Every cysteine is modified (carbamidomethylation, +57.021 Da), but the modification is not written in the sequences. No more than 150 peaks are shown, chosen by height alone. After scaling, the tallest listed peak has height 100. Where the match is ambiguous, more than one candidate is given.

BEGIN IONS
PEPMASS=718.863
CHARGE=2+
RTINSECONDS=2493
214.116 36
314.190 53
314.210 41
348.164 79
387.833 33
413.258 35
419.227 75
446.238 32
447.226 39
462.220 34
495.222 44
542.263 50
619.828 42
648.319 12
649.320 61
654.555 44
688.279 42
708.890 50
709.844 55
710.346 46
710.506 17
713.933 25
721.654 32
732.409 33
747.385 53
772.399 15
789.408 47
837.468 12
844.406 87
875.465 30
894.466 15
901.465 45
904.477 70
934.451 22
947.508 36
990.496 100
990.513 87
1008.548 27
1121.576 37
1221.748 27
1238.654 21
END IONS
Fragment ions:
419.227 → a4
447.226 → b4
648.319 → y4
709.844 → precursor-H2O++
710.346 → precursor-H2O++ isotope
747.385 → y5
772.399 → b7-NH3
789.408 → b7
875.465 → y6
990.496 → y7
Peptide call: EAFVDKVWEWK (90%)
Matched intensity: 27%
Bonds covered: 4 of 10
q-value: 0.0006
Neutral mass: 1435.711 Da
Residues the ladder does not order: E1-V4, W8-K11

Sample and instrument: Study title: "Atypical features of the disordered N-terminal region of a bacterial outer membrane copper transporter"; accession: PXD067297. Biological source: Caulobacter vibrioides NA1000. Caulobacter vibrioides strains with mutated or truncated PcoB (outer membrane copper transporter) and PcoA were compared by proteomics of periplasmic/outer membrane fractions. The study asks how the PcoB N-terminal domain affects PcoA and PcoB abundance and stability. Sample conditions: strain: NA1000; medium: PYE. Protease: trypsin. Source instrument: timsTOF Pro.